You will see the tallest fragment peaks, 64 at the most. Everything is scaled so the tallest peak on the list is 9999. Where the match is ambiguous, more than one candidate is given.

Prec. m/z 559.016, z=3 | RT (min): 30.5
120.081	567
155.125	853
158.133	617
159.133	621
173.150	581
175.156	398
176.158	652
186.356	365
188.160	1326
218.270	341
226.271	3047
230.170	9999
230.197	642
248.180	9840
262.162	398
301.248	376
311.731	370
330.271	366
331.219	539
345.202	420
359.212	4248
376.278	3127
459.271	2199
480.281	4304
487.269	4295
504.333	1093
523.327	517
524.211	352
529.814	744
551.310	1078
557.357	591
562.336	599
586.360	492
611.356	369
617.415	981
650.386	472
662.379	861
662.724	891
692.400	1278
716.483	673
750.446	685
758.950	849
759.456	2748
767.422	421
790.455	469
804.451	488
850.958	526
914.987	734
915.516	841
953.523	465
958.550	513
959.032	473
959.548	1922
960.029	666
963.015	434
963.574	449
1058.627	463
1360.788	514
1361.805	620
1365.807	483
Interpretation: (+229.16)-EK(+229.16)QDVLQK(+229.16), 0.85; alternatively (+229.16)-EQK(+229.16)DVLQK(+229.16), 0.15
The peaks leave doubt about the order of one residue pair.
PTMs: a TMT 6/10/11-plex tag on the N-terminus, a TMT 6/10/11-plex tag on K2 and a TMT 6/10/11-plex tag on K8
Elemental formula: C66[13C]12H134N15[15N]3O21
Theoretical neutral mass: 1674.0285 Da
Explained intensity: 37%
Bond coverage: 5 of 7
Source protein: Thyroid receptor-interacting protein 11 (TRIP11, Q15643)
Species: Homo sapiens
Marked peaks (first sequence):
m/z 230.170: cleaved tag
m/z 480.281: b4^2
m/z 359.212: b1
m/z 376.278: y1
m/z 959.548: b4
m/z 504.333: y2
m/z 617.415: y3
m/z 529.814: b5^2
m/z 331.219: a1
m/z 586.360: b6^2
m/z 650.386: b7^2
m/z 1058.627: b5

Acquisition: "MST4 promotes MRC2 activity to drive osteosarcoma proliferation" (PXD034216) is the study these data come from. The sample is from Homo sapiens. Conditions of this sample: strain: SaOS-2; material: osteosarcoma cells; tmt mix: MST4 overexpression and empty vector control, three replicates each. The sample was digested using trypsin. The fragmentation method was HCD, and the measurements were made on Orbitrap Fusion.